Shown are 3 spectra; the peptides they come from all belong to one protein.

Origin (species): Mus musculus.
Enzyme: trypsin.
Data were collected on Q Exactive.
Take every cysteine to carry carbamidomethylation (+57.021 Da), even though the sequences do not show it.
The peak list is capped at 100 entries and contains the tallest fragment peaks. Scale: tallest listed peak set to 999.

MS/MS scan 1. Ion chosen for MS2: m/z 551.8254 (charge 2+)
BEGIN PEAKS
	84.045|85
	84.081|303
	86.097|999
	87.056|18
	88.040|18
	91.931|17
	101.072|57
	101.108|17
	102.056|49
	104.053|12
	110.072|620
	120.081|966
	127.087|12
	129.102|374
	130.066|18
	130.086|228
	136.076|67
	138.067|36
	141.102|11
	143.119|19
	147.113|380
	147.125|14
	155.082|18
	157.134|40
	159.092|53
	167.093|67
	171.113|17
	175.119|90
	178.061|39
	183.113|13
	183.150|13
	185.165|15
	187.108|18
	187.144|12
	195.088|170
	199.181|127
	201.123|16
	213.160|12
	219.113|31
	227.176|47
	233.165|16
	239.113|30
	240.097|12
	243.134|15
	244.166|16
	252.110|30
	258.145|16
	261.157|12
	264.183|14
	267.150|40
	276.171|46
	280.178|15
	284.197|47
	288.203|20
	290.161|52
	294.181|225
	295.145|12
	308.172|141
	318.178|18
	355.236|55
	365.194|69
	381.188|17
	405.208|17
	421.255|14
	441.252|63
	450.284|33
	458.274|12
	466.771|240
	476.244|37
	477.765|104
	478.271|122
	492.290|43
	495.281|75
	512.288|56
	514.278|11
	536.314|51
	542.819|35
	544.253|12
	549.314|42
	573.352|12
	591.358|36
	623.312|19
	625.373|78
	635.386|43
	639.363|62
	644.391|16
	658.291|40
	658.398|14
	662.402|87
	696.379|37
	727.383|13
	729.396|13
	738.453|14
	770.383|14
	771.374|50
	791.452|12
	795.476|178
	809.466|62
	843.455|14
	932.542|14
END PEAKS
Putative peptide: LGHGLLAFFK (confident, 99%)
Assigned peaks: {"147.113": "y1", "294.181": "y2", "441.252": "y3", "512.288": "y4", "625.373": "y5", "738.453": "y6", "795.476": "y7", "932.542": "y8", "466.771": "y8++", "495.281": "y9++", "171.113": "b2", "308.172": "b3", "365.194": "b4", "478.271": "b5", "591.358": "b6", "662.402": "b7", "809.466": "b8", "129.102": "y1-H2O", "130.086": "y1-NH3", "276.171": "y2-H2O", "290.161": "b3-H2O", "573.352": "b6-H2O", "644.391": "b7-H2O", "791.452": "b8-H2O", "143.119": "a2", "280.178": "a3", "450.284": "a5", "542.819": "p-H2O++", "167.093": "internal GH-CO", "195.088": "internal GH", "199.181": "internal LL-CO", "219.113": "internal AF", "227.176": "internal LL", "252.110": "internal GHG", "267.150": "internal FF-CO", "284.197": "internal GLL", "295.145": "internal FF", "355.236": "internal GLLA", "421.255": "internal HGLL", "84.081": "Imm-K-NH3", "86.097": "Imm-L/I", "101.108": "Imm-K", "110.072": "Imm-H", "120.081": "Imm-F"}

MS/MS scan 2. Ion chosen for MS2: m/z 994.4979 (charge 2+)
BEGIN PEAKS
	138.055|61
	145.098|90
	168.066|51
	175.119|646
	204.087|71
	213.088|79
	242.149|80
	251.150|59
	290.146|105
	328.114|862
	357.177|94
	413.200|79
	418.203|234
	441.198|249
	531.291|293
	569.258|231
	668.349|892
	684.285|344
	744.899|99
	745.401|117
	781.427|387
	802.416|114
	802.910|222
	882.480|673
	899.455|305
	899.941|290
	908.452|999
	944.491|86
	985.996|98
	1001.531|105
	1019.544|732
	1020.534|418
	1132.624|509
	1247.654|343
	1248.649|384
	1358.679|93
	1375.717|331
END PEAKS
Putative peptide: TAPDDLQDLHTLHLQDR (confident, 99%)
Assigned peaks: {"175.119": "y1", "290.146": "y2", "418.203": "y3", "531.291": "y4", "668.349": "y5", "781.427": "y6", "882.480": "y7", "1019.544": "y8", "1132.624": "y9", "1247.654": "y10", "1375.717": "y11", "744.899": "y12++", "802.416": "y13++", "908.452": "y15++", "1001.531": "y8-H2O", "1358.679": "y11-NH3", "899.455": "y15-H2O++", "899.941": "y15-NH3++", "145.098": "a2", "242.149": "a3", "985.996": "p-NH3++", "213.088": "internal PD", "251.150": "internal LH", "328.114": "internal PDD", "357.177": "internal DLQ", "441.198": "internal PDDL", "569.258": "internal PDDLQ", "684.285": "internal PDDLQD", "745.401": "y12++ iso1", "1248.649": "y10 iso1"}

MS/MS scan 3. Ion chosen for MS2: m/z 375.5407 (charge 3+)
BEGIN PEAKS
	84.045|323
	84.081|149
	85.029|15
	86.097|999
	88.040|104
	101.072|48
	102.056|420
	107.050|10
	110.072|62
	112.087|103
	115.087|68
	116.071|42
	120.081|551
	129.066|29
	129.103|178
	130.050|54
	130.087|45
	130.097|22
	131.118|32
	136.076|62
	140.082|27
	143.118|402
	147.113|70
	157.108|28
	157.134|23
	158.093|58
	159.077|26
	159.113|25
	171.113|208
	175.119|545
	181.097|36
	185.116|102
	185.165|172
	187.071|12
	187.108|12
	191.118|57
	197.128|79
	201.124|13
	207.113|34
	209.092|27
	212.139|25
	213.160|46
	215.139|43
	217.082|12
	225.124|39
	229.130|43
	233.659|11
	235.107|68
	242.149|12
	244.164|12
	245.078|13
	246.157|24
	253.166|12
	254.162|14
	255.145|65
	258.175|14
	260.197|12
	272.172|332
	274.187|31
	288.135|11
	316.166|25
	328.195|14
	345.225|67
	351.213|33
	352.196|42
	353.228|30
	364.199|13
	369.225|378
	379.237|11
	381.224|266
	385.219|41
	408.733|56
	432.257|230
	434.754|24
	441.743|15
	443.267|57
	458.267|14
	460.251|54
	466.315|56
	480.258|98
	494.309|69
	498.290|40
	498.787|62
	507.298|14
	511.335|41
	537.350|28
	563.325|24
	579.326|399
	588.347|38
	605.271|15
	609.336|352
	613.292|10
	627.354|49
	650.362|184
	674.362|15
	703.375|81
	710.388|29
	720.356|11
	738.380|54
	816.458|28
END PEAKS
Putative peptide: ELRLDEPPR (confident, 99%)
Assigned peaks: {"175.119": "y1", "272.172": "y2", "369.225": "y3", "185.116": "y3++", "613.292": "y5", "441.743": "y7++", "498.290": "y8++", "627.354": "b5", "157.108": "y1-H2O", "158.093": "y1-NH3", "254.162": "y2-H2O", "255.145": "y2-NH3", "351.213": "y3-H2O", "352.196": "y3-NH3", "480.258": "y4-H2O", "225.124": "b2-H2O", "381.224": "b3-H2O", "191.118": "b3-H2O++", "494.309": "b4-H2O", "609.336": "b5-H2O", "738.380": "b6-H2O", "102.056": "a1", "215.139": "a2", "217.082": "internal DE-CO", "245.078": "internal DE", "385.219": "internal RLD", "84.045": "Imm-E-H2O", "86.097": "Imm-L/I", "88.040": "Imm-D", "112.087": "Imm-R-NH3"}

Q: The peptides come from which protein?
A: Calpain-5 (Capn5, O08688).

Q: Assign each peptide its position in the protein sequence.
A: LGHGLLAFFK (264-273), ELRLDEPPR (497-505), TAPDDLQDLHTLHLQDR (599-615).

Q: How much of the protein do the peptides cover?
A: Out of 640 residues, 36; that is 6%.